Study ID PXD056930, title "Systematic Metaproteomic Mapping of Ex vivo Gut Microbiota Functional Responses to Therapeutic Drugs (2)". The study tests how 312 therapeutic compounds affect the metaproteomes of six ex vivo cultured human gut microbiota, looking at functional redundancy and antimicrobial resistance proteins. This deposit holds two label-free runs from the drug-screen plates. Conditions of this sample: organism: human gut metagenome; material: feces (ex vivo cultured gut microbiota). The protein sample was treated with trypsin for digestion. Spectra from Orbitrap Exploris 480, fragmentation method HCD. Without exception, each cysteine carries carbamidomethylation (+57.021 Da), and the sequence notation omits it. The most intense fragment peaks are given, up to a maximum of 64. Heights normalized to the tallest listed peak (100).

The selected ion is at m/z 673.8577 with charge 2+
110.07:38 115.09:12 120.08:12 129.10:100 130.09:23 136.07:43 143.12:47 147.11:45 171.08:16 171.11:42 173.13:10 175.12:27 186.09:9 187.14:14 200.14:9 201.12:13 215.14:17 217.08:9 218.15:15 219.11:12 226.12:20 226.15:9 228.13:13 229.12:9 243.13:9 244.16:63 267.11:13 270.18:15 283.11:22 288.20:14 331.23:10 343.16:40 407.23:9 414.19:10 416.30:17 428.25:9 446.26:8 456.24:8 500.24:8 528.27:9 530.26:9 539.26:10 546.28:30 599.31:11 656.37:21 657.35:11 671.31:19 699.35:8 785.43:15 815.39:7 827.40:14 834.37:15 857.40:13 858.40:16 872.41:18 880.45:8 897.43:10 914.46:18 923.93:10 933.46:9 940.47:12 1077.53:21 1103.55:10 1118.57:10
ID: GLVYEHQLYPK (high)
PTMs: none; Molecular formula: C64H95N15O17; Calculated mass: 1345.7030 Da; Intensity explained: 48%; Cleavages seen: 9 of 10; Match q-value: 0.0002; Neutral mass: 1345.701 Da
Peaks accounted for: immonium H at 110.07; y(1)-H2O at 129.10; y(1)-NH3 at 130.09; immonium Y at 136.07; a(2) at 143.12; y(1) at 147.11; b(2) at 171.11; y(2)-H2O at 226.15; y(2) at 244.16; b(3) at 270.18; y(3) at 407.23; y(8)-H2O++ at 530.26; y(8)++ at 539.26; b(6) at 699.35; y(6) at 785.43; b(7) at 827.40; y(7) at 914.46; b(8) at 940.47; y(8) at 1077.53; b(9) at 1103.55